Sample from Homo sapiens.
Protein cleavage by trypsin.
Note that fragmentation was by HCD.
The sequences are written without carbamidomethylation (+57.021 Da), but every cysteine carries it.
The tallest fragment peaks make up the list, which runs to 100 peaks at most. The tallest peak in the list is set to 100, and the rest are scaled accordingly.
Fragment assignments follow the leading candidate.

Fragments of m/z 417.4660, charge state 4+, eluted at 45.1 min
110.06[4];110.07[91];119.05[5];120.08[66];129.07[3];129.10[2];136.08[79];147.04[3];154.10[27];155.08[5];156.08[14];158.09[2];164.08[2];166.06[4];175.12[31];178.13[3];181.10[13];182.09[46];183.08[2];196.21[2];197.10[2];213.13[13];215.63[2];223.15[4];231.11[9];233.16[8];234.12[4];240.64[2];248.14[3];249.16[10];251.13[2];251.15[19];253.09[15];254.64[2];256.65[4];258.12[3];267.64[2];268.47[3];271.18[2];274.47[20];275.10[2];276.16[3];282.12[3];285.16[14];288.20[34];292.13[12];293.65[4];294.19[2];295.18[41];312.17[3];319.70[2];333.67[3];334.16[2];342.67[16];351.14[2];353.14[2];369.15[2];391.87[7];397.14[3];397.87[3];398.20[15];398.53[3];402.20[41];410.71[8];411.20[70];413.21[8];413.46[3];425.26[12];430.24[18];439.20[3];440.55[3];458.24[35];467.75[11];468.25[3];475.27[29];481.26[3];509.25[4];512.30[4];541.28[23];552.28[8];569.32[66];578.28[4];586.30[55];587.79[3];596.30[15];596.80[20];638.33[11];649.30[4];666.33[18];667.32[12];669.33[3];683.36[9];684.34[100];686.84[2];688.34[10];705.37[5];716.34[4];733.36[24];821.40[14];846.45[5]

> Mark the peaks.
110.07: H immonium, 120.08: F immonium, 136.08: Y immonium, 155.08: a2, 158.09: y1-NH3, 175.12: y1, 183.08: b2, 213.13: y3++, 248.14: y4-NH3++, 256.65: y4++, 271.18: y2-NH3, 276.16: y5-H2O++, 282.12: int. GSH, 285.16: y5++, 288.20: y2, 333.67: y6-NH3++, 402.20: y7-NH3++, 410.71: y7++, 413.21: precursor-NH3++++, 413.46: precursor-NH3++++ isotope, 425.26: y3, 439.20: int. YQF, 512.30: y4, 552.28: y5-NH3, 569.32: y5, 578.28: b10++, 596.30: y10-NH3++, 666.33: y6-NH3, 683.36: y6, 716.34: b6-H2O

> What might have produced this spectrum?
[-17.0265]-QALYQFLHNGSHLR
Confidence: almost certain